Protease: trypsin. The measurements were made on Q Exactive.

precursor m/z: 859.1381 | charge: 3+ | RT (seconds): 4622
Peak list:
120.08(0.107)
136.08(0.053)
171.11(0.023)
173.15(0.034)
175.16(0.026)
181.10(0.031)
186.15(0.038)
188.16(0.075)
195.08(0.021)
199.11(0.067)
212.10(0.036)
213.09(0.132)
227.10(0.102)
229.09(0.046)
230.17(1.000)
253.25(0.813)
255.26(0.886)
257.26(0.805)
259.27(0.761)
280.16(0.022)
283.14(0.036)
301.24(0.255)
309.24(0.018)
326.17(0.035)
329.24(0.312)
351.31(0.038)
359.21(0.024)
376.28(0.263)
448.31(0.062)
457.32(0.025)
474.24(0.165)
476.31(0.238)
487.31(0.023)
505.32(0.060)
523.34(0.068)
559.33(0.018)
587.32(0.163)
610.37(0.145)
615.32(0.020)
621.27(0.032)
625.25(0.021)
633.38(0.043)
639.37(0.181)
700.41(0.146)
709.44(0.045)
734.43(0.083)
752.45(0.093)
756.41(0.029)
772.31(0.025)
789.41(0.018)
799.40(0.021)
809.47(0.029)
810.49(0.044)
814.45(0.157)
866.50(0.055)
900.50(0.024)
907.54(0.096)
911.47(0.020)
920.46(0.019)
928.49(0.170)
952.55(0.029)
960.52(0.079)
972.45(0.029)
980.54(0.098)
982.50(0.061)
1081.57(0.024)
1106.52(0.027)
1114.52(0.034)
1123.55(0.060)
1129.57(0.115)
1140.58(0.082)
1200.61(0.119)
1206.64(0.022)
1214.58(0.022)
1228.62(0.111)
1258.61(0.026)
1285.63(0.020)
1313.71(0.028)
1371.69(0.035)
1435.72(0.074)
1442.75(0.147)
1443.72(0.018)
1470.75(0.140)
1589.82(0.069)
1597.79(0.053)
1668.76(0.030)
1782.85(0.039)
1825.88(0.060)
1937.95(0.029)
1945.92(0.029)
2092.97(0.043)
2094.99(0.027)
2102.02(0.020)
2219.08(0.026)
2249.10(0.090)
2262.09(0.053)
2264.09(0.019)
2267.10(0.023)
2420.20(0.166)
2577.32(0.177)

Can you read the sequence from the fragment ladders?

The precursor ion at m/z 859.1381 carries charge 3+, so its neutral mass is 2574.392 Da.

From a start of water plus a proton (19.018), the y ions read from the C-terminal end:
y1 376.28: +357.26 = K(+229.16)
y2 523.34: +147.06 = F
y3 610.37: +87.03 = S
y4 709.44: +99.07 = V
y5 810.49: +101.05 = T
y6 907.54: +97.05 = P
Whole peptide (MH+) minus the last y ion: 1667.86 = an unassigned stretch

Reading from the N-terminal end, the b series starts at a proton (1.007):
b1 359.21: +358.20 = E with the terminal +229.16
b2 474.24: +115.03 = D
b3 587.32: +113.08 = L/I
b4 700.41: +113.09 = L/I
b5 814.45: +114.04 = N
b6 928.49: +114.04 = N
b8 1140.58: +212.09 = a gap, perhaps D + P

Given the precursor mass, the b ion at 1140.58 and the y ion at 907.54 break bonds that are 528.29 apart: an unassigned stretch

Combined: (tmt)-EDLLNN(212.09 Da)(528.29 Da)PTVSFK(tmt). These steps give only the mass of each gap. Read L as L or I.

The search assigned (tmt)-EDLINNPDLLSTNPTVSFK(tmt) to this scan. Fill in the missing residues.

212.09 = PD (calculated 212.080)
528.29 = LLSTN (calculated 528.291)
Total: 2574.395 Da calculated, 2574.392 Da from the precursor.

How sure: 99%
Peak assignments:
376.28	y1+ +K(tmt)
523.34	y2+ +F
610.37	y3+ +S
709.44	y4+ +V
810.49	y5+ +T
907.54	y6+ +P
359.21	b1+ +(tmt)-E
474.24	b2+ +D
587.32	b3+ +L
700.41	b4+ +I
814.45	b5+ +N
928.49	b6+ +N
1140.58	b8+ +PD
911.47	b6-NH3+
1123.55	b8-NH3+
559.33	a3+
900.50	a6+
120.08	imm. F
230.17	tag ion